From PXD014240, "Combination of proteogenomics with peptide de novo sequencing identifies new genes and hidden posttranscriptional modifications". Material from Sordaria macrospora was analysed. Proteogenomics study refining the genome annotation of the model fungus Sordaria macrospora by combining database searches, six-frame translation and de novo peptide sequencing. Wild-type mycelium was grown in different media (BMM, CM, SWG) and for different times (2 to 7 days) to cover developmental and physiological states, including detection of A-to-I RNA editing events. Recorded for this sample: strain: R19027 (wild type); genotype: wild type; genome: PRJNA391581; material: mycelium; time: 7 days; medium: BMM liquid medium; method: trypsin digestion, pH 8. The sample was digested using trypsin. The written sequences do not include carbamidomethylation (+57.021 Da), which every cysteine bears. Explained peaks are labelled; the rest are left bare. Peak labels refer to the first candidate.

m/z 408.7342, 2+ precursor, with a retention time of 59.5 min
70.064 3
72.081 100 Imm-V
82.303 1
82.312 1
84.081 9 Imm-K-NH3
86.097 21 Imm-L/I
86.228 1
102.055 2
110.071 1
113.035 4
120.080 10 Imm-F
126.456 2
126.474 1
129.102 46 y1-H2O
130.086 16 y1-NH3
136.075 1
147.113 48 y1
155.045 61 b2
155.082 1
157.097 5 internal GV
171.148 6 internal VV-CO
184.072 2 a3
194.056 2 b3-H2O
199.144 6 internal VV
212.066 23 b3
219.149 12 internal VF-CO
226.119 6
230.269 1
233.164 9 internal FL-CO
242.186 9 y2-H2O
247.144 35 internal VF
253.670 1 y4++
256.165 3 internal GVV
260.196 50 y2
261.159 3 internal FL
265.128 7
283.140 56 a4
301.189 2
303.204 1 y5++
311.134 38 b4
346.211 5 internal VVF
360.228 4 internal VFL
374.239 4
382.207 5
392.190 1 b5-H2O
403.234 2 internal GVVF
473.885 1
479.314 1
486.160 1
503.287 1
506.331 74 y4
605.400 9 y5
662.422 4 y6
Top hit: GD[Dehydrated]GVVFLK - 0.90
PTMs: dehydration on D2
Theoretical neutral mass: 815.4541 Da
Cleavages seen: 5 of 7
Protein's organism: Sordaria macrospora
Measured neutral mass: 815.454 Da